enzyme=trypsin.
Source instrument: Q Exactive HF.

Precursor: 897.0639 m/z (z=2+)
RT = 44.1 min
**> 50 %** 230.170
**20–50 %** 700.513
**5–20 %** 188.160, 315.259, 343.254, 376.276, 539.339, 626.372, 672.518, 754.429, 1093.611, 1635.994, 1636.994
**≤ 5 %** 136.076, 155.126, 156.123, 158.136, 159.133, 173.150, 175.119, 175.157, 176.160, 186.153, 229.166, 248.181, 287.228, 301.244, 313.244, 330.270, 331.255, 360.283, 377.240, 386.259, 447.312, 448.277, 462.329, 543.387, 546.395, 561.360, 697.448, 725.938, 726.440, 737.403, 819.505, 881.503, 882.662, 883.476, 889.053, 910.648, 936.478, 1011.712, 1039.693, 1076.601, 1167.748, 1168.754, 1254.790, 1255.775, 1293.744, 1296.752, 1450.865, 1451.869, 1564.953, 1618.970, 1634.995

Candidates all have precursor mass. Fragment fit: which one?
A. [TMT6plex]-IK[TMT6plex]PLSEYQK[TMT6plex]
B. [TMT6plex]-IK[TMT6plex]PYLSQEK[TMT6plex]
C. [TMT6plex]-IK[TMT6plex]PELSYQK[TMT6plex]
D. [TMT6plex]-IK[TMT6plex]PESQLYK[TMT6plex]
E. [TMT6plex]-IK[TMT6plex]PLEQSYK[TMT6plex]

Pick E, [TMT6plex]-IK[TMT6plex]PLEQSYK[TMT6plex]. Compare the matched b and y ions: 8 for A, 6 for B, 8 for C, 8 for D and 14 for E.

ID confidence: 99%
Annotated peaks:
136.076,imm(Y)
230.170,intact tag
315.259,a1
343.254,b1
376.276,y1
447.312,b4-NH3²⁺
539.339,y2
626.372,y3
672.518,a2
697.448,internal K[TMT6plex]PLE
700.513,b2
725.938,y8²⁺
726.440,y8²⁺+i
737.403,y4-NH3
754.429,y4
883.476,y5
910.648,b4
1039.693,b5
1093.611,y7
1167.748,b6
1168.754,b6+i
1254.790,b7
1450.865,y8
1451.869,y8+i